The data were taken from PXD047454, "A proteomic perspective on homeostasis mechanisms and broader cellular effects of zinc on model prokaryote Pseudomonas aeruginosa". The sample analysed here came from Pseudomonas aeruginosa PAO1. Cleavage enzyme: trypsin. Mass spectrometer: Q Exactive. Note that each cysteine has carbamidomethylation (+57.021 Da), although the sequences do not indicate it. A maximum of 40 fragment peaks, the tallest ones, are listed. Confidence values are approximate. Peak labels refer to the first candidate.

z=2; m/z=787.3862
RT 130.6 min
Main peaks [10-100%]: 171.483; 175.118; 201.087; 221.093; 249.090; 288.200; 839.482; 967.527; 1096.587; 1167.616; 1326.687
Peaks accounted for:
ion	m/z
y7	967.527
b2	249.090
y9	1167.616
y6	839.482
y2	288.200
y8	1096.587
int(AE)	201.087
y1	175.118
a2	221.093
First choice: M(+15.99)TGTAEQFQYILR
Reliability: 0.99
Runners-up: none
Error: -1.8 ppm; Matched intensity: 87%; Organism: Pseudomonas aeruginosa; Observed mass: 1572.758 Da; Residues the ladder does not order: M1-T2, G3-T4, F8-I11